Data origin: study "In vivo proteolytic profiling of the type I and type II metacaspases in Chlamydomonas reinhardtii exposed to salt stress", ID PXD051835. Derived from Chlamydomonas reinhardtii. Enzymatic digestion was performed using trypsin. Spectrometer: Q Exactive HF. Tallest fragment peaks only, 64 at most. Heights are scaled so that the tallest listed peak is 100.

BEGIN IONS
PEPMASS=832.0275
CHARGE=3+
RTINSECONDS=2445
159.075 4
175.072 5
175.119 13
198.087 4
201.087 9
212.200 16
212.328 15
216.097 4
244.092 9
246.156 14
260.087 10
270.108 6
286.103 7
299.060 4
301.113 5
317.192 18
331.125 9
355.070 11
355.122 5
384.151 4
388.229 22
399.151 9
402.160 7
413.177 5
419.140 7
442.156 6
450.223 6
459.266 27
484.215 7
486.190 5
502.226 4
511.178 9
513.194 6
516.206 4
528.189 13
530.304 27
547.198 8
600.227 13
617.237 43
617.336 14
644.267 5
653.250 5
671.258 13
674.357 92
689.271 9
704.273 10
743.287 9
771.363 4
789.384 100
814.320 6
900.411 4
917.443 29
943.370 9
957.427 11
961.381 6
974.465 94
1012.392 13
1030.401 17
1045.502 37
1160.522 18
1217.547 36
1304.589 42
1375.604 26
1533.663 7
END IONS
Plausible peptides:
- SSEDGAAAGSQSAASGDAGQDGSAAAAAR [almost certain]
PTMs: none | Error: +0.3 ppm | Explained intensity: 76% | Protein: Ribokinase (CHLRE_12g531150v5, A0A2K3D4U7) | Location: 576-604 | Species: Chlamydomonas reinhardtii | Residues the ladder does not order: E3-D4, G5-A6, G9-Q11, S12-A13
Fragment assignments: 175.119 y1, 246.156 y2, 317.192 y3, 388.229 y4, 459.266 y5, 530.304 y6, 617.336 y7, 674.357 y8, 789.384 y9, 917.443 y10, 974.465 y11, 1045.502 y12, 1160.522 y13, 1217.547 y14, 1304.589 y15, 1375.604 y16, 175.072 b2, 419.140 b4, 547.198 b6, 689.271 b8, 961.381 b11, 900.411 y10-17, 450.223 y10-18(2+), 957.427 y11-17, 286.103 b3-18, 600.227 b7-18, 671.258 b8-18, 943.370 b11-18, 1030.401 b12-18, 159.075 SA internal, 198.087 SQ-18 internal, 216.097 SQ internal, 244.092 QD internal, 260.087 SGD internal, 301.113 GQD internal, 331.125 ASGD internal